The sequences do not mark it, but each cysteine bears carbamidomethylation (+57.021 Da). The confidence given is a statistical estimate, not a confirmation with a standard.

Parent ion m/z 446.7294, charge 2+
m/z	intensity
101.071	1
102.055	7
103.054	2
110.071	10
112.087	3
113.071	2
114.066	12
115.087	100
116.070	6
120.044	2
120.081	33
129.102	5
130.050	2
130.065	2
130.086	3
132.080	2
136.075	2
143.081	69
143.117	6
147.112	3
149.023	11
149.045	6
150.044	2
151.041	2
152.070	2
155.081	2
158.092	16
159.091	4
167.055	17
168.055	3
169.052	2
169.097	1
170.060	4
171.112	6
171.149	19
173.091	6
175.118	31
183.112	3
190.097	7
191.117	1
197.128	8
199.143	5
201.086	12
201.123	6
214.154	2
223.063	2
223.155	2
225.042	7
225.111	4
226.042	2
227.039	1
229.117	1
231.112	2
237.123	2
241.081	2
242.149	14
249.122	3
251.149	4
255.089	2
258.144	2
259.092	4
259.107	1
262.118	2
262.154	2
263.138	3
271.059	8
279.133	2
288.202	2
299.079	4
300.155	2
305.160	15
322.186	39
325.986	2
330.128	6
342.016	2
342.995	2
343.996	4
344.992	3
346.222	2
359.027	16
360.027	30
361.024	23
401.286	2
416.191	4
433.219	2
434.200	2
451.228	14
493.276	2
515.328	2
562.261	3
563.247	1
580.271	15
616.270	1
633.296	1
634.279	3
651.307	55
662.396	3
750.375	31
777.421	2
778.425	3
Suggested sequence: (+43.01)-VVAEEFR, 90%
Molecular formula: C39H61N11O13 | Precursor mass error: -0.9 ppm | Explained intensity: 61% | Bonds covered: 6 of 6 | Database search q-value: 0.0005 | From protein: Apolipoprotein A-I (Apoa1, P04639) | Residues: 162-168 | Taxon: Rattus norvegicus | Precursor neutral mass: 891.444 Da
Labelled peaks: 175.118: y1, 322.186: y2, 451.228: y3, 580.271: y4, 651.307: y5, 750.375: y6, 143.081: b1, 242.149: b2, 158.092: y1-NH3, 305.160: y2-NH3, 433.219: y3-H2O, 434.200: y3-NH3, 562.261: y4-H2O, 563.247: y4-NH3, 633.296: y5-H2O, 634.279: y5-NH3, 115.087: a1, 214.154: a2, 143.117: int VA-CO, 171.112: int VA, 173.091: int AE-CO, 201.086: int AE, 241.081: int EE-H2O, 259.092: int EE, 300.155: int VAE, 330.128: int AEE, 102.055: immonium E, 112.087: immonium R-NH3, 120.081: immonium F

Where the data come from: This sample is of Rattus norvegicus origin. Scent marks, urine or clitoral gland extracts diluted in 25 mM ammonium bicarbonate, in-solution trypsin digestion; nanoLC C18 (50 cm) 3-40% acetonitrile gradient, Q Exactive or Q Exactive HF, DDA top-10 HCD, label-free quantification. Recorded for this sample: method: nanoLC-MS/MS, data-dependent acquisition, label-free. Proteolysis was carried out with trypsin.